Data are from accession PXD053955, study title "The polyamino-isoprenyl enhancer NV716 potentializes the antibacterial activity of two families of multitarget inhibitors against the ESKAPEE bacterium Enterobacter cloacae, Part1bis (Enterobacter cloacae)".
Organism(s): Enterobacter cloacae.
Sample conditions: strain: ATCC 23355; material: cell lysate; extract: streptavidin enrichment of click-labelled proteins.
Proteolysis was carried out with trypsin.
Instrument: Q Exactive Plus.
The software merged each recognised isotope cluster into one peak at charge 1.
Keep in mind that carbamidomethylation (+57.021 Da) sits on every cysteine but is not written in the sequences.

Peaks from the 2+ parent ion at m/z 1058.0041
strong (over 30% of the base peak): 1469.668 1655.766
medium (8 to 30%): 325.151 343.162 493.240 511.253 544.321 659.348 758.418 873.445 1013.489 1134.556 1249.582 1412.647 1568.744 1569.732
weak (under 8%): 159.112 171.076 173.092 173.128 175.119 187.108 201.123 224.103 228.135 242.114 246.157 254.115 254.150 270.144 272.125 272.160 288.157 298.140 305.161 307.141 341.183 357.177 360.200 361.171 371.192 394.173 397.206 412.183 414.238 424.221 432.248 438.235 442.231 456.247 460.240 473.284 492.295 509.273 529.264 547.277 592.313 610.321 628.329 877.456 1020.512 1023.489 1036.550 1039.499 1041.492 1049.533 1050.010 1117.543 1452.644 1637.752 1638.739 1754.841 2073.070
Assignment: ATSTVSVGYDNFDVDALNAR 99%
Elemental formula: C90H139N25O34
Observed mass: 2113.994 Da
What each peak is: {"159.11": "int. VS-CO", "173.09": "b2", "173.13": "int. TV-CO", "175.12": "y1", "187.11": "int. VS", "201.12": "int. TV", "228.14": "int. LN", "242.11": "b3-H2O", "246.16": "y2", "270.14": "int. STV-H2O", "288.16": "int. STV", "343.16": "b4-H2O", "360.20": "y3", "361.17": "b4", "432.25": "a5", "442.23": "b5-H2O", "460.24": "b5", "473.28": "y4", "529.26": "b6-H2O", "544.32": "y5", "547.28": "b6", "628.33": "b7-H2O", "659.35": "y6", "758.42": "y7", "873.45": "y8", "1013.49": "y19-H2O^2", "1020.51": "y9", "1134.56": "y10", "1249.58": "y11", "1412.65": "y12", "1452.64": "y13-NH3", "1469.67": "y13", "1568.74": "y14", "1637.75": "y15-H2O", "1638.74": "y15-NH3", "1655.77": "y15", "1754.84": "y16"}